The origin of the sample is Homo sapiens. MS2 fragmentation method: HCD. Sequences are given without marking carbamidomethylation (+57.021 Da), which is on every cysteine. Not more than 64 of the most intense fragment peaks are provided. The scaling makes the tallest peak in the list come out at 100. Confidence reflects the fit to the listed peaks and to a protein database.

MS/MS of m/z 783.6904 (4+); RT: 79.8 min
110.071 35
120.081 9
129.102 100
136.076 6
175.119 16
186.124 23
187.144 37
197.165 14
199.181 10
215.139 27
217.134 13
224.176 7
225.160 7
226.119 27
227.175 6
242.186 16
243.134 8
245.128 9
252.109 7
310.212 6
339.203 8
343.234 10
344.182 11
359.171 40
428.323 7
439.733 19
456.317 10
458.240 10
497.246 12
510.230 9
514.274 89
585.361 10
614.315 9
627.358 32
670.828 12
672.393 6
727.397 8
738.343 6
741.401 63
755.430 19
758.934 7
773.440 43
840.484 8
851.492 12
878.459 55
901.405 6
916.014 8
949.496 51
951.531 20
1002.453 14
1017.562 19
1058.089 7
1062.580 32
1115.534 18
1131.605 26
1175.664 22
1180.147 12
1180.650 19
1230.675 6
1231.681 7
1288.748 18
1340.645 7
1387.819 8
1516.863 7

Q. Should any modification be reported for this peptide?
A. No.

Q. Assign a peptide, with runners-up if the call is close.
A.
#1 KLTIESTPFNVAEGKEVLLLAHNLPQNR: 99%

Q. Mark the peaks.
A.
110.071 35 immonium H
120.081 9 immonium F
129.102 100 n/a
136.076 6 n/a
175.119 16 y1
186.124 23 int. GK
187.144 37 int. LT-CO
197.165 14 n/a
199.181 10 int. LL-CO
215.139 27 int. LT
217.134 13 int. PF-CO
224.176 7 b2-H2O
225.160 7 b2-NH3
226.119 27 int. PQ
227.175 6 int. LL
242.186 16 b2
243.134 8 int. IE
245.128 9 int. PF
252.109 7 int. HN
310.212 6 n/a
339.203 8 int. LPQ
343.234 10 b3
344.182 11 int. TIE
359.171 40 int. PFN
428.323 7 a4
439.733 19 y7++
456.317 10 b4
458.240 10 int. PFNV
497.246 12 y4-NH3
510.230 9 n/a
514.274 89 y4
585.361 10 b5
614.315 9 n/a
627.358 32 y5
670.828 12 n/a
672.393 6 b6
727.397 8 n/a
738.343 6 n/a
741.401 63 y6
755.430 19 b7-H2O
758.934 7 y13++
773.440 43 b7
840.484 8 n/a
851.492 12 y15++
878.459 55 y7
901.405 6 n/a
916.014 8 y16++
949.496 51 y8
951.531 20 y17++
1002.453 14 n/a
1017.562 19 b9
1058.089 7 y19++
1062.580 32 y9
1115.534 18 n/a
1131.605 26 b10
1175.664 22 y10
1180.147 12 y21++
1180.650 19 y21++ M+1
1230.675 6 b11
1231.681 7 b11 M+1
1288.748 18 y11
1340.645 7 n/a
1387.819 8 y12
1516.863 7 y13

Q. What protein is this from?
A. Cell adhesion molecule CEACAM6 (CEACAM6, P40199), residues 35 to 62.

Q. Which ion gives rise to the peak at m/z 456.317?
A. The peak at m/z 456.317 is assigned to b4, which represents the first 4 residues (KLTI), charge 1+.

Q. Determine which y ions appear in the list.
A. y1, y4, y5, y6, y7, y8, y9, y10, y11, y12, y13, y15, y16, y17, y19 and y21.

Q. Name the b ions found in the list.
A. b2, b3, b4, b5, b6, b7, b9, b10 and b11.